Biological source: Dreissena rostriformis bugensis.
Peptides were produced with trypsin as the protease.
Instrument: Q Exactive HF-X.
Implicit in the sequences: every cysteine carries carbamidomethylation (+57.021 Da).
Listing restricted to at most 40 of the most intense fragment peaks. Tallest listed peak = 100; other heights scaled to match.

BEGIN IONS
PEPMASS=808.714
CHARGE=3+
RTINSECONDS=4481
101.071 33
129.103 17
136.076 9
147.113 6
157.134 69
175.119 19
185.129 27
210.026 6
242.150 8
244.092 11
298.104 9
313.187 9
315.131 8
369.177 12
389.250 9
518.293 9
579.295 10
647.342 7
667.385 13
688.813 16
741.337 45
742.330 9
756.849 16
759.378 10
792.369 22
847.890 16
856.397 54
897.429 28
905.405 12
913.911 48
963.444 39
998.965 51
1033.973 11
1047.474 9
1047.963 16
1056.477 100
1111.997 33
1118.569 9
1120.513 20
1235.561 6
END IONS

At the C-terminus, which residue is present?
The residue is arginine (R).

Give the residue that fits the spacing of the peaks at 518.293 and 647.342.
Subtraction gives 129.049, which matches the residue mass of glutamate (E) (129.043).

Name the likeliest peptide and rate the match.
* ALQN[Deamidated]AVDQASQREDSYEETIR, very strong

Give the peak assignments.
y1 = 175.119, y3 = 389.250, y4 = 518.293, y5 = 647.342, y7 = 897.429, y12²⁺ = 756.849, y13²⁺ = 792.369, y14²⁺ = 856.397, y15²⁺ = 913.911, y16²⁺ = 963.444, y17²⁺ = 998.965, y18²⁺ = 1056.477, y19²⁺ = 1120.513, b2 = 185.129, b3 = 313.187, y14-NH3²⁺ = 847.890, y15-NH3²⁺ = 905.405, y18-H2O²⁺ = 1047.474, y18-NH3²⁺ = 1047.963, y19-NH3²⁺ = 1111.997, a2 = 157.134, LQ internal = 242.150, QN[Deamidated] internal = 244.092, QN[Deamidated]A internal = 315.131, Imm-Q = 101.071, Imm-Y = 136.076

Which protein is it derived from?
Tropomyosin (DPMN_114642, A0A9D4QRY0, Dreissena polymorpha), residues 206 to 226.